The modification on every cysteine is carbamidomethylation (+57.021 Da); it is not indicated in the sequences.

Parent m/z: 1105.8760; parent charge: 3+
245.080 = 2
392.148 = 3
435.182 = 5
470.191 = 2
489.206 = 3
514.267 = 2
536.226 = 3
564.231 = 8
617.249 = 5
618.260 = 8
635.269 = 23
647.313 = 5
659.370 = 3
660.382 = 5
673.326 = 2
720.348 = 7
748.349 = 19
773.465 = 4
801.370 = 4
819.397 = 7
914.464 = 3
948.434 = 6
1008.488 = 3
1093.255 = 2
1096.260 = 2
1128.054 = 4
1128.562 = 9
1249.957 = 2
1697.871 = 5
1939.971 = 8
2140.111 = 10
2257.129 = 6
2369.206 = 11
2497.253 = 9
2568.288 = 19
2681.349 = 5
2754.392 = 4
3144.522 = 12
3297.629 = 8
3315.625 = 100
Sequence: TAFDEAIAELDSLNEESYKDSTLIMQLLR (prob. 0.85); alternatively TAFDEAIAELDTLNEDSYKDSTLIMQLLR (prob. 0.05)
More than one peptide fits the precursor and some of the fragments.
PTMs: none; Chemical formula: C144H231N35O52S; Calculated mass: 3314.6228 Da; Explained intensity: 72%; Bond coverage: 12 of 28; Measured neutral mass: 3314.606 Da; Order not shown by the fragments: T1-D4, S12-L13, N14-Y18, K19-L23, M25-R29
Peak identities for the first candidate:
660.382 y5
773.465 y6
659.370 y11^2
1939.971 y16
2140.111 y18
1128.054 y19^2
2497.253 y21
2568.288 y22
2681.349 y23
435.182 b4
564.231 b5
635.269 b6
748.349 b7
819.397 b8
948.434 b9
617.249 b6-H2O
801.370 b8-H2O
3315.625 p
1128.562 y19^2+i

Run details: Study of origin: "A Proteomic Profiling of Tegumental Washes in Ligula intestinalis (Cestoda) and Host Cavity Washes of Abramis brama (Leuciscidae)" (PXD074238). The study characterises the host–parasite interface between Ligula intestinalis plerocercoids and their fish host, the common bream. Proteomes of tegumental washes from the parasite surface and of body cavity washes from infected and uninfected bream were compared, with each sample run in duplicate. Conditions of this sample: extract: PBS wash with protease inhibitors. Protein digestion was performed with trypsin. The instrument was timsTOF Pro.